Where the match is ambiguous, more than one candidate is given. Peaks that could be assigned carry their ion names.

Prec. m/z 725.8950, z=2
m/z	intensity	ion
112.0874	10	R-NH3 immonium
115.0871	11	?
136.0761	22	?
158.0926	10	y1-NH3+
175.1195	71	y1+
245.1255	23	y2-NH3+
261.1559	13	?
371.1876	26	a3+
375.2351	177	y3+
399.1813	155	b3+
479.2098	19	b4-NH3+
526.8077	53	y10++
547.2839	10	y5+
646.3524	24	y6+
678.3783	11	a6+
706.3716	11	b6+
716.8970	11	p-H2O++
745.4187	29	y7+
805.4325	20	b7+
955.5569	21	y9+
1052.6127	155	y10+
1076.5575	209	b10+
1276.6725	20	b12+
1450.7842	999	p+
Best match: C[+39.9949]VRPPIVVGDISR
Estimated confidence: 70%
Close rivals: none
Neutral mass: 1449.775 Da

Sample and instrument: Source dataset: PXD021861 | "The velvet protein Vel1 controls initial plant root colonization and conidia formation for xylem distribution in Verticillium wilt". Source species: Verticillium dahliae JR2. Recorded for this sample: strain: JR2; material: mycelium; medium: potato dextrose medium; time: 72 h growth; extract: GFP-Trap affinity pull-down. Proteolysis was carried out with trypsin. Data acquired on Q Exactive HF. Fragment m/z values are singly charged equivalents where a charge could be assigned, and as recorded otherwise.